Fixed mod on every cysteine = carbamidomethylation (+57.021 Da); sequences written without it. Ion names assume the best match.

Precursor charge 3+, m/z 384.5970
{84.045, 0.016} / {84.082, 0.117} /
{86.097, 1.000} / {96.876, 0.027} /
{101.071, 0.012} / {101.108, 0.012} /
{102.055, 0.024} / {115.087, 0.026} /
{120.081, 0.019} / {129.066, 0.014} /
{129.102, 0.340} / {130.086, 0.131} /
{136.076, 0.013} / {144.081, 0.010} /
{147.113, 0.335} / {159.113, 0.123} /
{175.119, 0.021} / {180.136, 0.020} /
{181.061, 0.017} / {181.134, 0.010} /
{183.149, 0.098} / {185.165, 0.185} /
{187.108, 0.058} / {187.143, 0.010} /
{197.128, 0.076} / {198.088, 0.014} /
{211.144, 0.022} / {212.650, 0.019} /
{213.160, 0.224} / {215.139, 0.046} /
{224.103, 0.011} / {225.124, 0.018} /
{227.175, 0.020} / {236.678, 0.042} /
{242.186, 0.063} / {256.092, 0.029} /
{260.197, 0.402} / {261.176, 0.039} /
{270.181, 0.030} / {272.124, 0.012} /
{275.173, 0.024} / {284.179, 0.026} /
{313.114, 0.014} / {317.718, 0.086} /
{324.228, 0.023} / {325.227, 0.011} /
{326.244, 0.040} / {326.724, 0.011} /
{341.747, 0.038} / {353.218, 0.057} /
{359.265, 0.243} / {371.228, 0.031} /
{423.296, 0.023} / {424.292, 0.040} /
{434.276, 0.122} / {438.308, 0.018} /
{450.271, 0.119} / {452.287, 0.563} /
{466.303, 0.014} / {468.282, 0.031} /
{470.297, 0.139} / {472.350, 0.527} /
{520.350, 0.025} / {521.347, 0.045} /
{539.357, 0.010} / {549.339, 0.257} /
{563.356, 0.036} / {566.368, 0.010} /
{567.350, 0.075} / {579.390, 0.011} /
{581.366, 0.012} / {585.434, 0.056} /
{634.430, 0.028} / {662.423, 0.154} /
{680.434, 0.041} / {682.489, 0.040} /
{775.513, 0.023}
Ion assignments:
- 84.045: E-H2O immonium
- 84.082: K-NH3 immonium
- 86.097: L/I immonium
- 101.108: K immonium
- 102.055: a1
- 129.102: y1-H2O
- 130.086: y1-NH3
- 147.113: y1
- 180.136: y3++
- 183.149: int(PI-CO)
- 185.165: int(LV-CO)
- 197.128: int(VP)
- 211.144: int(PI)
- 213.160: int(LV)
- 215.139: a2
- 225.124: b2-H2O
- 227.175: int(IL)
- 236.678: y4++
- 242.186: y2-H2O
- 260.197: y2
- 275.173: b5-H2O++
- 284.179: b5++
- 324.228: int(PIL)
- 326.244: int(ILV)
- 341.747: y6++
- 353.218: b3-H2O
- 359.265: y3
- 371.228: b3
- 423.296: int(VPIL)
- 438.308: int(LKVP)
- 452.287: b4-H2O
- 470.297: b4
- 472.350: y4
- 539.357: a5
- 549.339: b5-H2O
- 567.350: b5
- 585.434: y5
- 662.423: b6-H2O
- 680.434: b6
- 682.489: y6
- 775.513: b7-H2O
Best match: ELKVPILVIK
P(correct): 99%
Modifications: none; Calculated mass: 1150.7689 Da; Bonds covered: 7 of 9; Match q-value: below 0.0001

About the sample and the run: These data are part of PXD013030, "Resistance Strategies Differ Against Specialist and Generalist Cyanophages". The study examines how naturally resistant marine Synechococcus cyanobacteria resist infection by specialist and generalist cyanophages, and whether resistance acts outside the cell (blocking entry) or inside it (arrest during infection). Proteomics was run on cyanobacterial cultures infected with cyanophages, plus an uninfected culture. The sample: organism: Synechococcus; treatment: cyanophage infection. Digest: trypsin. Spectra were recorded on Q Exactive using HCD fragmentation.